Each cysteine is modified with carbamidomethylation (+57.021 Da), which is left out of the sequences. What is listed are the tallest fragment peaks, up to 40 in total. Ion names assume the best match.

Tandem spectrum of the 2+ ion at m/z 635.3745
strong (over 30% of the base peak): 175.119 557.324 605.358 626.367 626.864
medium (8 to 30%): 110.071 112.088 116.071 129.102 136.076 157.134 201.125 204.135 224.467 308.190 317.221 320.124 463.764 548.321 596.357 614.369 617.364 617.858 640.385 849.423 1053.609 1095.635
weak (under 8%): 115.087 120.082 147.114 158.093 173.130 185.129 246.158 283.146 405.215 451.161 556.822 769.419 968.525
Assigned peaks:
ion	m/z
y1	175.12
b2	185.13
b6	640.39
b7	769.42
b10	1095.64
b10^2	548.32
y1-17	158.09
a2	157.13
parent-18^2	626.37
parent-17^2	626.86
Imm-R-17	112.09
Possible identities:
1. LAALRDELGRR, 90%
Modifications: none | Elemental formula: C53H96N20O16 | Precursor error: +2.5 ppm | Backbone bonds with an ion: 4 of 10 | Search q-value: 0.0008 | Neutral mass: 1268.734 Da | Order not shown by the fragments: L1-A2, A3-D6, L8-R10

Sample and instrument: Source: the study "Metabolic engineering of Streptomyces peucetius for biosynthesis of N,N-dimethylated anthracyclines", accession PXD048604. Taxonomy: Streptomyces peucetius subsp. caesius. The digestion used trypsin. Acquisition details: instrument Q Exactive HF, fragmentation HCD.